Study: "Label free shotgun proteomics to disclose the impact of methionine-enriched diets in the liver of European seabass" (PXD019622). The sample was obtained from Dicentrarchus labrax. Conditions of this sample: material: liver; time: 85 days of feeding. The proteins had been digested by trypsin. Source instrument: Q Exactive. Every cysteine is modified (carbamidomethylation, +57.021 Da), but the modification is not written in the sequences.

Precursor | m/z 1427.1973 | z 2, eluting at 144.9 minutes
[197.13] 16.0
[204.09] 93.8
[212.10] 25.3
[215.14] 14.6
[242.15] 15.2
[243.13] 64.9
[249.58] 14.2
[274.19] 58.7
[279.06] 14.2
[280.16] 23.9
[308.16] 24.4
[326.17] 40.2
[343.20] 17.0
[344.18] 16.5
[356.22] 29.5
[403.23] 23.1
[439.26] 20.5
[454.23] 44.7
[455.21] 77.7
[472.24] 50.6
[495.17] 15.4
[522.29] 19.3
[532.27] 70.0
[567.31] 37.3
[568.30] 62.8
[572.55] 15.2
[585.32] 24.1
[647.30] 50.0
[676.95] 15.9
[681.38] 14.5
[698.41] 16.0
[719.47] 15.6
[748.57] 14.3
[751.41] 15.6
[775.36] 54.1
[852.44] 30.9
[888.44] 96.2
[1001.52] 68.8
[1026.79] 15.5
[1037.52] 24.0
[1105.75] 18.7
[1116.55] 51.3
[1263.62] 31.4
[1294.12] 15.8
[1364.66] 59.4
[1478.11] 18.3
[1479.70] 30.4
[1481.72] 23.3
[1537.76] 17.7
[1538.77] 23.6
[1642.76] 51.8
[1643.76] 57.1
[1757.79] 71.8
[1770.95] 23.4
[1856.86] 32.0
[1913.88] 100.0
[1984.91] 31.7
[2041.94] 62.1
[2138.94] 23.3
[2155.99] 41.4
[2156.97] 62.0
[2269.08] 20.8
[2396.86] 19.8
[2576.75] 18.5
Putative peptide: QTLELLNGAGVDYDTFDILQDEEVR
Confidence: 99%
Runners-up: none
Elemental formula: C124H193N31O46 | Calculated mass: 2852.3716 Da | Mass error: +3.0 ppm | Bonds covered: 21 of 24 | Protein: Glutaredoxin domain-containing protein (A0A8C4EST9) | Residues: 71-95 | Neutral mass: 2852.380 Da | Order not shown by the fragments: Q1-L3, V24-R25
Assignments: y16+ = 1913.88, y7+ = 888.44, b4-NH3+ = 455.21, y14+ = 1757.79, y4+ = 532.27, y8+ = 1001.52, int(LE) = 243.13, b5-NH3+ = 568.30, y18+ = 2041.94, y11+ = 1364.66, y2+ = 274.19, y13+ iso1 = 1643.76, y6+ = 775.36, y13+ = 1642.76, y9+ = 1116.55, b4+ = 472.24, y5+ = 647.30, b4-H2O+ = 454.23, y19+ = 2155.99, b3-NH3+ = 326.17, b5-H2O+ = 567.31, y15+ = 1856.86, y17+ = 1984.91, y10+ = 1263.62, b8-NH3+ = 852.44, y12+ = 1479.70, int(LEL) = 356.22, b2-H2O+ = 212.10, b5+ = 585.32, y19-NH3+ = 2138.94, y3+ = 403.23, y20+ = 2269.08, b3+ = 343.20, int(TLE) = 344.18, int(TL-H2O) = 197.13, b6+ = 698.41, int(DYDT) = 495.17, int(LQ) = 242.15, int(TL) = 215.14, b6-NH3+ = 681.38